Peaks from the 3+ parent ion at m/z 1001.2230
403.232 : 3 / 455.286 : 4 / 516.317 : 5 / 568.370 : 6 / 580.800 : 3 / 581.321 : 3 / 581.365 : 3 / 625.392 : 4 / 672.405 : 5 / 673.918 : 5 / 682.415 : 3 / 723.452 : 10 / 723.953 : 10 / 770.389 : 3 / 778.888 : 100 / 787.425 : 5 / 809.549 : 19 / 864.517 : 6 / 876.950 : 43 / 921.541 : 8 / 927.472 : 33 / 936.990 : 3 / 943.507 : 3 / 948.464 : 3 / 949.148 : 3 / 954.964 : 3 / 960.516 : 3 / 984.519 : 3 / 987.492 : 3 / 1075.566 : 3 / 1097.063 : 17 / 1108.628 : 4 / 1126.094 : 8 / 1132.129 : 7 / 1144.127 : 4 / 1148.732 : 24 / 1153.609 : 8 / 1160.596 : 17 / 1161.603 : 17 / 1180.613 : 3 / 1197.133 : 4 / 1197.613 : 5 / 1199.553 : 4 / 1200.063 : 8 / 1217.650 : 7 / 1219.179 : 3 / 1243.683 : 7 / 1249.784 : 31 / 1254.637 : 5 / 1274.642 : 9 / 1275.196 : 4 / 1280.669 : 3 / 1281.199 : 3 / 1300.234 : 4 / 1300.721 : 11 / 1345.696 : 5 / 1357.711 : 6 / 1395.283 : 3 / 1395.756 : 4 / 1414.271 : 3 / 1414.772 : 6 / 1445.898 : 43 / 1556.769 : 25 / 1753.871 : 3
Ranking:
1) VIEIIKLPEITPVPNANPFQ[Deamidated]DGVIN[Deamidated]LR 0.95
PTMs: deamidation on Q20 and deamidation on N25
Calculated mass: 3000.6536 Da
Mass error: -2.1 ppm
Share of listed intensity explained: 78%
Observed mass: 3000.647 Da
Residues whose order the peaks leave open: V1-I4, P8-I10, P14-A16, P18-Q20, G22-V23, N25-L26
Interpreted peaks:
y3	403.232
b4	455.286
y4	516.317
b5	568.370
y10++	580.800
b11++	625.392
y6	672.405
b12++	673.918
b13++	723.452
b13++ isotope	723.953
y14++	778.888
y7	787.425
b7	809.549
b16++	864.517
y16++	876.950
b17++	921.541
y17++	927.472
y20++	1097.063
b10	1148.732
y21++	1153.609
y10	1160.596
y10 isotope	1161.603
y22++	1217.650
b23++	1243.683
b11	1249.784
y11	1274.642
b24++	1300.234
b26++	1414.271
b26++ isotope	1414.772
b13	1445.898
y14	1556.769

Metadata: Chemoautotrophic acid mine drainage biofilms grown in laboratory bioreactors with (15NH4)2SO4 as nitrogen source; whole-cell protein extract digested and analysed by LC-MS/MS on an LTQ Orbitrap Velos with Orbitrap MS2. The protease used was trypsin. The peptide ions were fragmented by CID; the mass spectrometer was LTQ Orbitrap Velos.